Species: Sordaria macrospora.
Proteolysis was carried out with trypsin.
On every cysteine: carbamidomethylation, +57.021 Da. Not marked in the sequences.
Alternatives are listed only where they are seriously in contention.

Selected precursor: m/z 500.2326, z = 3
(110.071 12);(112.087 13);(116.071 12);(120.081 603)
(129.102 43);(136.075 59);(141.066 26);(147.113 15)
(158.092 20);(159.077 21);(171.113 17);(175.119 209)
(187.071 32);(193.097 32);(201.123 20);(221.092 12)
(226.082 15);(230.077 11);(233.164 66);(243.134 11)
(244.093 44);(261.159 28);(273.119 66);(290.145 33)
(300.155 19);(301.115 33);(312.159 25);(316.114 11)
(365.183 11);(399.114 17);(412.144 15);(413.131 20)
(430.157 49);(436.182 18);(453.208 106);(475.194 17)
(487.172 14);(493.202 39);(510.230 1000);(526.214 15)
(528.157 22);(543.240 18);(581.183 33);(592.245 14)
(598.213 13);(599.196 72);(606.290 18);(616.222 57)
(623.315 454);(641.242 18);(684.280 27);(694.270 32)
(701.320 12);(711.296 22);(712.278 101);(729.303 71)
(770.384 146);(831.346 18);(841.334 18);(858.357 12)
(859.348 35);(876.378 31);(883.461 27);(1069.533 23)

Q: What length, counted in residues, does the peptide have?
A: 13 residues in total.

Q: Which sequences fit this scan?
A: ADNEGELFIGYDR [99%]

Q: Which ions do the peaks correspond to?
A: 175.119 -> y1, 290.145 -> y2, 453.208 -> y3, 510.230 -> y4, 623.315 -> y5, 312.159 -> y5++, 770.384 -> y6, 883.461 -> y7, 1069.533 -> y9, 187.071 -> b2, 301.115 -> b3, 430.157 -> b4, 487.172 -> b5, 616.222 -> b6, 729.303 -> b7, 876.378 -> b8, 158.092 -> y1-NH3, 436.182 -> y3-NH3, 493.202 -> y4-NH3, 606.290 -> y5-NH3, 412.144 -> b4-H2O, 413.131 -> b4-NH3, 598.213 -> b6-H2O, 599.196 -> b6-NH3, 711.296 -> b7-H2O, 712.278 -> b7-NH3, 858.357 -> b8-H2O, 859.348 -> b8-NH3, 159.077 -> a2, 273.119 -> a3, 171.113 -> internal IG, 193.097 -> internal GY-CO, 221.092 -> internal GY, 226.082 -> internal NE-H2O, 230.077 -> internal DN, 233.164 -> internal LF-CO, 243.134 -> internal EL, 244.093 -> internal NE, 261.159 -> internal LF, 300.155 -> internal GEL, 316.114 -> internal EGE, 112.087 -> R-NH3 immonium, 120.081 -> F immonium, 136.075 -> Y immonium